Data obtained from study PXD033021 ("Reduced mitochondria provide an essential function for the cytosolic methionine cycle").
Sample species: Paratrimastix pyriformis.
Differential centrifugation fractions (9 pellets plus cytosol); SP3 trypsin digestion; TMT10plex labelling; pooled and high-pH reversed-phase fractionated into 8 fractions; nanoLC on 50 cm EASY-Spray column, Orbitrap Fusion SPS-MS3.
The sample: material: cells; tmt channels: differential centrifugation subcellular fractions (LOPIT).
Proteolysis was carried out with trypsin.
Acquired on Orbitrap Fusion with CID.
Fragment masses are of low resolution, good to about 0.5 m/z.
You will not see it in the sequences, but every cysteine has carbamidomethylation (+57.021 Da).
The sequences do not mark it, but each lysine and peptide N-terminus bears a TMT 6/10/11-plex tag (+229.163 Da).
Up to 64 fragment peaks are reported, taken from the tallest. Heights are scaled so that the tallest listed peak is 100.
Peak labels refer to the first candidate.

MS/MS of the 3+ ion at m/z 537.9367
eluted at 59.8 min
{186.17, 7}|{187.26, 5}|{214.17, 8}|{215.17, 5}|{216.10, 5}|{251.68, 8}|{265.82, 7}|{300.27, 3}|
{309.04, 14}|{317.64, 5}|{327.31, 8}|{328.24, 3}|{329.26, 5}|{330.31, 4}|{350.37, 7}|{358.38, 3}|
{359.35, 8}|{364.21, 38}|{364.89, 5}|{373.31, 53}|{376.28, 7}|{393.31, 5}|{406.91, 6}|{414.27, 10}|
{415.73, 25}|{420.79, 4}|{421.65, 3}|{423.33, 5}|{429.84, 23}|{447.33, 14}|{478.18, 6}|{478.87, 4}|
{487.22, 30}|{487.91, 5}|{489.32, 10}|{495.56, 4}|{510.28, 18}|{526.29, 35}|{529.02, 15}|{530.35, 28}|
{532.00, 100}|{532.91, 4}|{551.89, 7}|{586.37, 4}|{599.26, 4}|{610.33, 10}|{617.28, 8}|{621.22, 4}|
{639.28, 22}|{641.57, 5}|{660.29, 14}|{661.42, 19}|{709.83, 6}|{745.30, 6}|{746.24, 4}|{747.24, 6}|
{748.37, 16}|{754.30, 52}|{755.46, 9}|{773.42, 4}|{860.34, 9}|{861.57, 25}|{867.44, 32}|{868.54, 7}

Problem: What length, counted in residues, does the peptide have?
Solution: 11 residues in total.

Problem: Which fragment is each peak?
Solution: b3²⁺ at 309.04 | b4²⁺ at 373.31 | b1 at 393.31 | y3 at 423.33 | b5²⁺ at 429.84 | b6²⁺ at 487.22 | y8-H2O²⁺ at 489.32 | y4 at 510.28 | b2 at 530.35 | precursor-H2O³⁺ at 532.00 | b7²⁺ at 551.89 | y10²⁺ at 610.33 | b3 at 617.28 | y5 at 639.28 | b9-NH3²⁺ or b9-H2O²⁺ at 660.29 | b4 at 745.30 | y6 at 754.30 | y6 isotope at 755.46 | y7 at 867.44 | y7 isotope at 868.54

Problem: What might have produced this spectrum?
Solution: YHSQIDESFTR - very strong

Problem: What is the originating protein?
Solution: F-actin-capping protein subunit alpha (PAPYR_4139, A0ABQ8UKL0), residues 235 to 245.